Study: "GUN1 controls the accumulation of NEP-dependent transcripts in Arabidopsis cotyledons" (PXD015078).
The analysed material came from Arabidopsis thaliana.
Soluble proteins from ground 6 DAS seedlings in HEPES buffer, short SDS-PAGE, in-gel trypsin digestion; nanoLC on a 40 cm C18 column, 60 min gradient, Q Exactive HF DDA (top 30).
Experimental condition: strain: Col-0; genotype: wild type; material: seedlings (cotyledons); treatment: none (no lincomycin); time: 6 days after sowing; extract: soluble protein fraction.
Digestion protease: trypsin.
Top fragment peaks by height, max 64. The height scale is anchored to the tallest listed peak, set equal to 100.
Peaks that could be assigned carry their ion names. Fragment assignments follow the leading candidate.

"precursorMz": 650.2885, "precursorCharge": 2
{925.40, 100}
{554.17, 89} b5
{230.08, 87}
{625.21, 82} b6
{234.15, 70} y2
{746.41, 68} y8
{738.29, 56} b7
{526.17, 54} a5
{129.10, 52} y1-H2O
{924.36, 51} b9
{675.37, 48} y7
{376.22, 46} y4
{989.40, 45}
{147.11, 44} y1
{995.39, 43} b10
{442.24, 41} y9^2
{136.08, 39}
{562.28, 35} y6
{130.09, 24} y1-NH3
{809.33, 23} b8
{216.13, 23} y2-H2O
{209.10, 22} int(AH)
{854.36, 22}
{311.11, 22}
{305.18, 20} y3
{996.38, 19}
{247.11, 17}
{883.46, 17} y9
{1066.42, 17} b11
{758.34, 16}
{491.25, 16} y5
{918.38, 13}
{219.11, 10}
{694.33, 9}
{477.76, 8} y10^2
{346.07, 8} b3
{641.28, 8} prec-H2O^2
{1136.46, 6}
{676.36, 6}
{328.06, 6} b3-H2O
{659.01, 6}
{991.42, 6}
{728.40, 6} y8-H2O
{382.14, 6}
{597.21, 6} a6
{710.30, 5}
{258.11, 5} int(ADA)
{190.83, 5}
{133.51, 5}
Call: C(pyrocam)SDAHAIADAASK (prob. 70%)
Measured neutral mass: 1298.562 Da